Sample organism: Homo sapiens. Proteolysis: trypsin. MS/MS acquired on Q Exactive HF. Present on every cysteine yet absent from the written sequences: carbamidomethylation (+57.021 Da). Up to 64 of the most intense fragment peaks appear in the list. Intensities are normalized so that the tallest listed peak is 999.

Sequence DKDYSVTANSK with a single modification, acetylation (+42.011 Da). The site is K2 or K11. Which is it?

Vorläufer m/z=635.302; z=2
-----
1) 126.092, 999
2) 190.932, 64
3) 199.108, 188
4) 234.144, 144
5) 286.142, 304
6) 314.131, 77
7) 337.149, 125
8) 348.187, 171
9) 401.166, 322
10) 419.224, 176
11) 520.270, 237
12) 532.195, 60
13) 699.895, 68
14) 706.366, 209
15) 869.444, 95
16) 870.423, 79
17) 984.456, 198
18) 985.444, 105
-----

With the modification at K2, the peptide reads DK[Acetyl]DYSVTANSK. Ion evidence (b2 at 286.142, b3 at 401.166 and y5 at 520.270) fits K2, not K11.

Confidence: 99%
Fragment ions:
- 126.09: imm K(ac)-NH3
- 234.14: y2
- 286.14: b2
- 348.19: y3
- 401.17: b3
- 419.22: y4
- 520.27: y5
- 706.37: y7
- 869.44: y8
- 984.46: y9